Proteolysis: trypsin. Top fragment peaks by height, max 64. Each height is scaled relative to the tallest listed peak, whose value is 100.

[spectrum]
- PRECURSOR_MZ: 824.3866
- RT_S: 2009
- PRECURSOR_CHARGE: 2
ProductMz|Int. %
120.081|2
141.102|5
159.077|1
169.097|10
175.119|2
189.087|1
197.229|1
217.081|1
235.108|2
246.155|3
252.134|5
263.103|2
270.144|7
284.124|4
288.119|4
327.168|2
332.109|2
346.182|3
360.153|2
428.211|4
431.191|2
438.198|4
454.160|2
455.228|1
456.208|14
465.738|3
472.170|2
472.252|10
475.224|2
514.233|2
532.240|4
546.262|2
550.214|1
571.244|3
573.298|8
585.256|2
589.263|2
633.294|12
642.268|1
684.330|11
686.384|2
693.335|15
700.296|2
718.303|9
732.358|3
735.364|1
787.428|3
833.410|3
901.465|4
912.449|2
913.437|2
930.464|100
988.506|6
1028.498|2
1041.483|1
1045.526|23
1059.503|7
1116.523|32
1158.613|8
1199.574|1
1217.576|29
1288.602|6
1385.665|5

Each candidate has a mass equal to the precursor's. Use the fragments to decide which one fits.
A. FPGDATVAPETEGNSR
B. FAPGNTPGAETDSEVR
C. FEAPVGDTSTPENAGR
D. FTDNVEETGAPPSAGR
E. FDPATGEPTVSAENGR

(E)
Series b and y, matched ions: 3 for A, 1 for B, 2 for C, 1 for D and 21 for E.

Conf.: 99%
Identified fragments: F immonium at 120.08 | internal-PA-CO at 141.10 | internal-TG at 159.08 | internal-PA at 169.10 | y1 at 175.12 | a2 at 235.11 | internal-PAT-H2O at 252.13 | b2 at 263.10 | internal-PAT at 270.14 | internal-DPA at 284.12 | internal-TGE at 288.12 | internal-PATG at 327.17 | y3 at 346.18 | b3 at 360.15 | b4 at 431.19 | internal-PATGE at 456.21 | y9(2+) at 465.74 | y4 at 475.22 | b5-H2O at 514.23 | b5 at 532.24 | y5 at 546.26 | b6-H2O at 571.24 | b6 at 589.26 | y6 at 633.29 | y14-H2O(2+) at 684.33 | y14(2+) at 693.34 | b7-H2O at 700.30 | b7 at 718.30 | y7 at 732.36 | y8 at 833.41 | y9-H2O at 912.45 | y9-NH3 at 913.44 | y9 at 930.46 | y10-H2O at 1041.48 | y10 at 1059.50 | y11 at 1116.52 | y12-H2O at 1199.57 | y12 at 1217.58 | y13 at 1288.60 | y14 at 1385.67